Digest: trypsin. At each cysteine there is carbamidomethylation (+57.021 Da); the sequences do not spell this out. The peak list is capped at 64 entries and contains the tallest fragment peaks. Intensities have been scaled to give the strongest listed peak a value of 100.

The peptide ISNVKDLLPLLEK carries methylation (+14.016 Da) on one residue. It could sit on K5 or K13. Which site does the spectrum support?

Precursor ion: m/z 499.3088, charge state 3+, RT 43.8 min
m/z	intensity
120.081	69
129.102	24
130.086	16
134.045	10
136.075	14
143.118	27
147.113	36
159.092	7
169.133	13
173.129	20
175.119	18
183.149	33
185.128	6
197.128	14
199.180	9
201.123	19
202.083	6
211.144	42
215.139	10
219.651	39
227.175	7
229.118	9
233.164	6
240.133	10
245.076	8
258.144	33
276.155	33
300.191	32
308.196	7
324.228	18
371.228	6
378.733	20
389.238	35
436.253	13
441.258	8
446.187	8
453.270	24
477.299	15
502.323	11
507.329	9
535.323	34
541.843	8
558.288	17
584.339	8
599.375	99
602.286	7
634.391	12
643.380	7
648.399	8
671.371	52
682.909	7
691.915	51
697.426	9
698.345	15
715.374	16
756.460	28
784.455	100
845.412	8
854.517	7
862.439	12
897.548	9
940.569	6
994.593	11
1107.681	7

The modification must be on K5, not on K13, to fit y5 at 599.375, b6 at 671.371 and b7 at 784.455. Position of the modification: K5. Written out: ISNVK[Methyl]DLLPLLEK.

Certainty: strong, 85%
Fragment assignments:
- y1-H2O, 129.102
- y1-NH3, 130.086
- y1, 147.113
- a2, 173.129
- internal-LP-CO, 183.149
- internal-LL-CO, 199.180
- b2, 201.123
- internal-SN, 202.083
- internal-LP, 211.144
- internal-LL, 227.175
- internal-DL, 229.118
- y2-H2O, 258.144
- y2, 276.155
- y5^2+, 300.191
- internal-LLP, 324.228
- y3-H2O, 371.228
- y3, 389.238
- internal-PLLE, 453.270
- y4, 502.323
- y9^2+, 541.843
- y5, 599.375
- a6, 643.380
- y11^2+, 648.399
- b6, 671.371
- y12-H2O^2+, 682.909
- y12^2+, 691.915
- a7, 756.460
- b7, 784.455
- y8, 940.569
- b9, 994.593
- b10, 1107.681